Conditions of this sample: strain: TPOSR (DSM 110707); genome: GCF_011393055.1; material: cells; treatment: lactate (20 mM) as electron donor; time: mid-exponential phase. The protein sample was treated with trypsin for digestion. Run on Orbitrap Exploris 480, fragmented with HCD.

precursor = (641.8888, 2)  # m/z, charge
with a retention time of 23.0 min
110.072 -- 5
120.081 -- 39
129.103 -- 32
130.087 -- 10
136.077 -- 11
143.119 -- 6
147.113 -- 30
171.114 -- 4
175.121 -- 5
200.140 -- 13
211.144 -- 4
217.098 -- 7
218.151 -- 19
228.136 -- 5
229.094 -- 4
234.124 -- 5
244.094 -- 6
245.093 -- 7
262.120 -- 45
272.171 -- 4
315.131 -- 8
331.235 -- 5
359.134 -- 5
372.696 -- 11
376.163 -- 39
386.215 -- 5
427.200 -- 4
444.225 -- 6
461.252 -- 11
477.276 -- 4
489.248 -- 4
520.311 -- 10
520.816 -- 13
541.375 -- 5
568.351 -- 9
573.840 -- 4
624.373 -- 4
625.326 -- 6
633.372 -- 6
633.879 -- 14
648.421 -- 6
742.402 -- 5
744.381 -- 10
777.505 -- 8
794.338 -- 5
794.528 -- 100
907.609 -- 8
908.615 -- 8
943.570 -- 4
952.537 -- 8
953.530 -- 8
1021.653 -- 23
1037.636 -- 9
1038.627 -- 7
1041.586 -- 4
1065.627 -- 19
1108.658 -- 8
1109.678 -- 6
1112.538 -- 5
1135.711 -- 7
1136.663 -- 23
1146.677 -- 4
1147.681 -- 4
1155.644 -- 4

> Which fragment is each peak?
794.528 is y(7), 262.120 is b(2), 376.163 is b(3), 120.081 is immonium F, 129.103 is y(1)-H2O, 147.113 is y(1), 1021.653 is y(9), 1136.663 is b(10), 1065.627 is b(9), 218.151 is y(2), 200.140 is y(2)-H2O, 461.252 is a(4), 130.087 is y(1)-NH3, 568.351 is y(10)++, 1037.636 is a(9), 908.615 is y(8) isotope, 777.505 is y(7)-NH3, 952.537 is b(8), 907.609 is y(8), 245.093 is b(2)-NH3, 633.372 is p-NH3++, 648.421 is internal PRPLLA, 228.136 is internal NI, 541.375 is y(5), 331.235 is y(3), 742.402 is b(6), 359.134 is b(3)-NH3, 234.124 is a(2), 229.094 is internal NN, 211.144 is internal IP, 489.248 is b(4)

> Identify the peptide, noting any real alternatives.
FNNIPRPLLAK (prob. 99%)

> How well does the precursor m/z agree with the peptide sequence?
By calculation the m/z is 641.8851, which means an error of +5.7 ppm.